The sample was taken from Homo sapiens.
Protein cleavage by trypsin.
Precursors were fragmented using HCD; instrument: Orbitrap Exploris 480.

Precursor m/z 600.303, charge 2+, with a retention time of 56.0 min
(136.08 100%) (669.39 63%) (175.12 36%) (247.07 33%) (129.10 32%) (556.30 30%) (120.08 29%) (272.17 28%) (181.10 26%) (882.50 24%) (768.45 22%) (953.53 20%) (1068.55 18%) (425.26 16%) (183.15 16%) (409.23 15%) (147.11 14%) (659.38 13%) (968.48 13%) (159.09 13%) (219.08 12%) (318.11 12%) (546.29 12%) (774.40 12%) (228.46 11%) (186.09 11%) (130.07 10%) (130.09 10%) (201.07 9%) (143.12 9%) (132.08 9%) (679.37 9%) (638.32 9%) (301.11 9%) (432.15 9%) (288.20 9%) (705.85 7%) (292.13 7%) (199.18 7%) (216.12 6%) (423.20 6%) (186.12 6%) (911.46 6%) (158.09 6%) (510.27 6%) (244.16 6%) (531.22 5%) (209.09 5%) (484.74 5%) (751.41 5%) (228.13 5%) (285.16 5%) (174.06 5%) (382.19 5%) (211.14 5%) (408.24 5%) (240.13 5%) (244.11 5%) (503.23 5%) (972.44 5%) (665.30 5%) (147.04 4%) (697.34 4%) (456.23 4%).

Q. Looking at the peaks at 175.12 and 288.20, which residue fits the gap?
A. The gap equals 113.08 and corresponds to leucine or isoleucine (L/I), which has a residue mass of 113.08.

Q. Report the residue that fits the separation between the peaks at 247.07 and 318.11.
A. The difference is 71.04, which corresponds to alanine (A), residue mass 71.04.

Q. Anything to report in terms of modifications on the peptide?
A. No modifications to list.

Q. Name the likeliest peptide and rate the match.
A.
  MDANVLMHLR (prob. 0.99)

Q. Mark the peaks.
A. y1-17 at 158.09, y1 at 175.12, a2 at 219.08, b2 at 247.07, int ANV at 285.16, y2 at 288.20, int DAN at 301.11, b3 at 318.11, int LMH at 382.19, y3-17 at 408.24, y3 at 425.26, b4 at 432.15, b5 at 531.22, y4 at 556.30, y5 at 669.39, y6 at 768.45, y7 at 882.50, y8 at 953.53, y9 at 1068.55